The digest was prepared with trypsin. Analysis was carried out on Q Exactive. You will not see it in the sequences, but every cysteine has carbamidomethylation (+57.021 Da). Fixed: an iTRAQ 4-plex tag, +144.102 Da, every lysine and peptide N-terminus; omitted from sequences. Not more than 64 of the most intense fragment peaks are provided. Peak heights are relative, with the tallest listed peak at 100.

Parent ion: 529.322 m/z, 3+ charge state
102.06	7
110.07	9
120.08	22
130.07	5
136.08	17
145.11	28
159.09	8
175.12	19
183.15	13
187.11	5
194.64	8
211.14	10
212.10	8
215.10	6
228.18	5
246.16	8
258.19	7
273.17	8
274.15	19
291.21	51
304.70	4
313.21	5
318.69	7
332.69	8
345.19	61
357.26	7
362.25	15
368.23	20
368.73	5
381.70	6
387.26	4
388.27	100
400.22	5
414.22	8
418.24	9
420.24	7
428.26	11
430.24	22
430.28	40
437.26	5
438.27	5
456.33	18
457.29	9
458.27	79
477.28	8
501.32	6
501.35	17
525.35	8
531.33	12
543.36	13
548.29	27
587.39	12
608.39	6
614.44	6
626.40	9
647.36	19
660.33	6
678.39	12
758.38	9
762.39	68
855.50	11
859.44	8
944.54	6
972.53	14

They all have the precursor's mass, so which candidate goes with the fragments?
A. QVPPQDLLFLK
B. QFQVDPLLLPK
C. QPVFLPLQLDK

QFQVDPLLLPK, labeled B.

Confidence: near certain
Peak labels: 291.21 y1 +K; 388.27 y2 +P; 194.64 y2^2+; 501.35 y3 +L; 614.44 y4 +L; 273.17 b1 +Q; 420.24 b2 +F; 548.29 b3 +Q; 647.36 b4 +V; 762.39 b5 +D; 859.44 b6 +P; 972.53 b7 +L; 944.54 a7; 120.08 imm. F; 145.11 tag ion